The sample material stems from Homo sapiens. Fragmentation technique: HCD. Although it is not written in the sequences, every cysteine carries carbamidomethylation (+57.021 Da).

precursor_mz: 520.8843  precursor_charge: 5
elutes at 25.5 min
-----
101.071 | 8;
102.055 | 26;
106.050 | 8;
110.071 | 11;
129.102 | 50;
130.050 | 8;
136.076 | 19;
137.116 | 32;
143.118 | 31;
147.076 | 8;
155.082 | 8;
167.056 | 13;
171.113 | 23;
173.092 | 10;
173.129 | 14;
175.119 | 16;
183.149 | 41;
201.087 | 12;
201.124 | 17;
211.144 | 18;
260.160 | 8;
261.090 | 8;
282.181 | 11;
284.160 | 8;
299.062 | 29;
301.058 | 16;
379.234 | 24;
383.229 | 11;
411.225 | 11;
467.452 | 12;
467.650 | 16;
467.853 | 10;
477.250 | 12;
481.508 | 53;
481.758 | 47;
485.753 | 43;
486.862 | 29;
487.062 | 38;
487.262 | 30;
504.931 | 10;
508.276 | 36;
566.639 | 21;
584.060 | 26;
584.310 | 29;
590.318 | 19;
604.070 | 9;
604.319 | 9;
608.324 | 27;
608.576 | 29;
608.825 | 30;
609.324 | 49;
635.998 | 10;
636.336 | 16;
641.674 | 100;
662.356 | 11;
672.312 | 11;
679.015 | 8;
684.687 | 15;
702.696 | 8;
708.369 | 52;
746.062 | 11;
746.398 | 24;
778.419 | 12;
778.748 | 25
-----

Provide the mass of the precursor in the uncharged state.
M = (m/z − 1.00728) × 5 = 2599.385 Da.

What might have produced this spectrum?
VAPPLAEPGAGKGLRSEHREKMNR (confident, 99%)

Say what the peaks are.
m/z 175.119: y1
m/z 485.753: y7++
m/z 504.931: y12+++
m/z 566.639: y14+++
m/z 590.318: y15+++
m/z 609.324: y16+++
m/z 641.674: y17+++
m/z 684.687: y18+++
m/z 708.369: y19+++
m/z 746.062: y20+++
m/z 778.419: y21+++
m/z 467.452: y21^5
m/z 486.862: y22^5
m/z 171.113: b2
m/z 143.118: a2
m/z 282.181: PLA internal
m/z 379.234: APPL internal
m/z 411.225: PLAE internal
m/z 508.276: PPLAE internal
m/z 102.055: imm E
m/z 110.071: imm H
m/z 467.650: y21^5 iso1
m/z 467.853: y21^5 iso2
m/z 487.062: y22^5 iso1
m/z 487.262: y22^5 iso2
m/z 746.398: y20+++ iso1
m/z 778.748: y21+++ iso1